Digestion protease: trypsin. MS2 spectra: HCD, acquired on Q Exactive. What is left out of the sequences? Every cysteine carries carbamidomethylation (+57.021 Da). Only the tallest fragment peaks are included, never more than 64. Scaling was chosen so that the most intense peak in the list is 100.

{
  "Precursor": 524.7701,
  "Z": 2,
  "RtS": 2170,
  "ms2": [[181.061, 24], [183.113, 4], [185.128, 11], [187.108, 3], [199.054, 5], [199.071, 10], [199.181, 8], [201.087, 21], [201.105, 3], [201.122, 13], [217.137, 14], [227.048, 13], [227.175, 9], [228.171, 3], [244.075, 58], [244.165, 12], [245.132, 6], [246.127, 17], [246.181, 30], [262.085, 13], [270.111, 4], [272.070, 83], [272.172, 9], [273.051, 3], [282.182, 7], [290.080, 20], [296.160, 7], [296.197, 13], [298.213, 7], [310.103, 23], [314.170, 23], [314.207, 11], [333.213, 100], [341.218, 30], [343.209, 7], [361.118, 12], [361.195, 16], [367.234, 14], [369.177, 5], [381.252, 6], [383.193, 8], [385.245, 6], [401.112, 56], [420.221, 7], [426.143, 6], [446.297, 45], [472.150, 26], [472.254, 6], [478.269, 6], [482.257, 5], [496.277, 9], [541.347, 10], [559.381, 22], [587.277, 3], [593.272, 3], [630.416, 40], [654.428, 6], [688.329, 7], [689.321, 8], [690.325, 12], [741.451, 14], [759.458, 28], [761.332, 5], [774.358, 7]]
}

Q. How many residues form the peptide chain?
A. It contains 9 residues.

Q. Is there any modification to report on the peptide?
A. No.

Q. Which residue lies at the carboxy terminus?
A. That is lysine (K).

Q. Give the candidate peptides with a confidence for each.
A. ECEALISVK, 99%

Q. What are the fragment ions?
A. 183.113 = int IS-H2O | 185.128 = int AL | 187.108 = int SV | 199.181 = int LI-CO | 201.087 = int EA | 201.122 = int IS | 227.175 = int LI | 228.171 = y2-H2O | 246.181 = y2 | 262.085 = a2 | 272.070 = b2-H2O | 290.080 = b2 | 296.160 = int EAL-H2O | 296.197 = int LIS-H2O | 298.213 = int ALI | 314.170 = int EAL | 314.207 = int LIS | 333.213 = y3 | 361.118 = int CEA | 385.245 = int ALIS | 401.112 = b3-H2O | 446.297 = y4 | 472.150 = b4-H2O | 559.381 = y5 | 630.416 = y6 | 741.451 = y7-H2O | 759.458 = y7

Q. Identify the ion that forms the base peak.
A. You are looking at y3 at m/z 333.213, which corresponds to the last 3 residues (SVK), charge 1+.

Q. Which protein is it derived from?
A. Dynein regulatory complex protein 1 C-terminal domain-containing protein (LMXM_36_6590, E9AU95), residues 135 to 143.

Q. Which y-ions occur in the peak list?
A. y2, y3, y4, y5, y6 and y7.

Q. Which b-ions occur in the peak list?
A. b2.